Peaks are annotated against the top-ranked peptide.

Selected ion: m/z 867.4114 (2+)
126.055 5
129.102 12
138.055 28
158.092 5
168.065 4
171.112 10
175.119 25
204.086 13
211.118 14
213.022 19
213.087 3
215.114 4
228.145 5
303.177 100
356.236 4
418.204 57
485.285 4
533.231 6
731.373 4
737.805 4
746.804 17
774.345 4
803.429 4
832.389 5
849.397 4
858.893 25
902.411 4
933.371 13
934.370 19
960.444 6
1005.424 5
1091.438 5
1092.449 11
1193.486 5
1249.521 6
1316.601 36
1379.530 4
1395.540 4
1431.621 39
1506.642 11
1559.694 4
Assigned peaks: y1-NH3+ at 158.092; y1+ at 175.119; b2-NH3+ at 211.118; y2-NH3+ at 215.114; b2+ at 228.145; y3+ at 303.177; b3+ at 356.236; y4+ at 418.204; b4+ at 485.285; y5+ at 533.231; b6+ at 774.345; y7+ at 832.389; p-NH3++ at 858.893; b7+ at 902.411; y8+ at 960.444; y10+ at 1249.521; b10+ at 1316.601; b11+ at 1431.621; y12+ at 1506.642; b13+ at 1559.694
Candidate peptides:
- ARKEC[+57.0215]EQWLDDAGR (90%)
Elemental formula: C71H112N24O25S
Error: +7.6 ppm
Matched intensity: 65%
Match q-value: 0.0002
From protein: Uncharacterized protein (DPMN_026950, A0A9D4RET4)
Position in protein: 161-174
Taxon: Dreissena polymorpha
Precursor neutral mass: 1732.808 Da

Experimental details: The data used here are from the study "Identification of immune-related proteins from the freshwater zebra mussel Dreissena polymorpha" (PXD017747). The sample was obtained from Dreissena polymorpha. Protease: trypsin. These spectra were measured on Q Exactive HF.